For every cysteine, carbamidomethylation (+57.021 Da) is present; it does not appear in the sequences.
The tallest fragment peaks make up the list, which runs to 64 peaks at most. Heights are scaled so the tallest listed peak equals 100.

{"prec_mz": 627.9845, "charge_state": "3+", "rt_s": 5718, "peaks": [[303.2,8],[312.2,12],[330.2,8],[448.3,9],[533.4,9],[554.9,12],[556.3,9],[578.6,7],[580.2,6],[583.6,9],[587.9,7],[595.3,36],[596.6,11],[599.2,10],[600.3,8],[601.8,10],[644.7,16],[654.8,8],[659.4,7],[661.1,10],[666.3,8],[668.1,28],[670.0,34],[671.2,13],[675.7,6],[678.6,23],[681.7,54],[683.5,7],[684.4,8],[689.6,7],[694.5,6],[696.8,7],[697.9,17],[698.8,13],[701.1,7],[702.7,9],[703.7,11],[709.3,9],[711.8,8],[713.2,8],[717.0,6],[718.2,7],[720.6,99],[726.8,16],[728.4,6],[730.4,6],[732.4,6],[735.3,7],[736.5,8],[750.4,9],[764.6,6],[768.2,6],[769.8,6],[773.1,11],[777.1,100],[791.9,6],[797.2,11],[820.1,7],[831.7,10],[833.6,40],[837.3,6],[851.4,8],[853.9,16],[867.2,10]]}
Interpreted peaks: 448.3 (y(4)); 595.3 (y(5) +F); 837.3 (y(7) +EL); 670.0 (y(11)²⁺); 720.6 (y(12)²⁺ +T); 777.1 (y(13)²⁺ +I); 833.6 (y(14)²⁺ +I); 330.2 (b(3) +DTI); 587.9 (b(10)²⁺); 644.7 (b(11)²⁺ +L); 831.7 (b(14)²⁺ +FAR); 867.2 (b(15)²⁺ +A); 312.2 (b(3)-H2O); 554.9 (y(9)²⁺ or b(14)³⁺)
Best candidate: DTIITTEDRELFARAM
P(correct): 0.99
Runners-up: none
Modified residues: none; Molecular formula: C80H132N22O28S; Calculated monoisotopic mass: 1880.9302 Da; Mass error: +0.8 ppm; Intensity explained: 44%; Backbone bonds with an ion: 10 of 15; Species: Schizosaccharomyces pombe; Measured neutral mass: 1880.932 Da

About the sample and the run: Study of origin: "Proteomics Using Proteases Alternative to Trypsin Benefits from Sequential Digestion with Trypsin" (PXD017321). The sample material stems from Schizosaccharomyces pombe OY26. Sample details: strain: oy26; material: whole cell lysate; extract: in-gel digest with AspN. Digestion protease: Asp-N. Spectra from LTQ Orbitrap Elite, fragmentation method CID. Low-resolution MS/MS; allow 0.5 m/z on fragment masses.